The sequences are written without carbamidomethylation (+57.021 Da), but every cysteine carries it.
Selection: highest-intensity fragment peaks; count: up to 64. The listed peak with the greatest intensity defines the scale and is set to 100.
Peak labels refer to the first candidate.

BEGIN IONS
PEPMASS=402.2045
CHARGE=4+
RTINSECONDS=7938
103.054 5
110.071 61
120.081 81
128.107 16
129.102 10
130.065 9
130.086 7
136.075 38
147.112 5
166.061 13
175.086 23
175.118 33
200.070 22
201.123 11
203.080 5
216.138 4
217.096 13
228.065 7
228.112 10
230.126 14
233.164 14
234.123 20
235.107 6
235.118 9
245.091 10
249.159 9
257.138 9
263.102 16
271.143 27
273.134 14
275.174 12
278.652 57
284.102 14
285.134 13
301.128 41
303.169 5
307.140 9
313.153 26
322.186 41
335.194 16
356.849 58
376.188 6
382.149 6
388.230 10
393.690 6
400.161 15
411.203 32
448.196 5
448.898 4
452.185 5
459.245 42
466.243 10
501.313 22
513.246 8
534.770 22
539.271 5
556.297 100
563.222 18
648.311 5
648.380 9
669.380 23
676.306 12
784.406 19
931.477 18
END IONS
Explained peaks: 110.07 is immonium H | 120.08 is immonium F | 136.08 is immonium Y | 175.12 is y1 | 230.13 is y3(2+) | 234.12 is a2 | 235.11 is internal-FD-CO | 235.12 is internal-PH | 245.09 is b2-NH3 | 257.14 is internal-HF-CO | 263.10 is internal-FD | 273.13 is internal-YH-CO | 278.65 is y4(2+) | 285.13 is internal-HF | 301.13 is internal-YH | 322.19 is y2 | 335.19 is y5(2+) | 356.85 is y8(3+) | 376.19 is internal-FDI | 400.16 is internal-HFD | 411.20 is y9(3+) | 448.20 is internal-YHF | 448.90 is y10(3+) | 459.25 is y3 | 466.24 is y7(2+) | 513.25 is internal-HFDI | 534.77 is y8(2+) | 539.27 is y4-NH3 | 556.30 is y4 | 563.22 is internal-YHFD | 669.38 is y5 | 784.41 is y6 | 931.48 is y7
Shortlist:
  NFIYHFDIPHFR - 0.99
Mass error: +0.0 ppm
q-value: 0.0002

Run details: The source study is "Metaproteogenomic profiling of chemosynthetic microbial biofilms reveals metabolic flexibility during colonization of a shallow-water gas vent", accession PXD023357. Experimental condition: organism: microbial mat metagenome (Epsilon- and Gammaproteobacteria); material: filamentous microbial biofilm; setting: shallow-water marine gas vent, about 3 m depth; extract: total protein, Laemmli buffer and urea, in-gel trypsin digest; method: label-free nanoLC-MS/MS, C18, Q Exactive HF, data-dependent acquisition. Proteolysis: trypsin.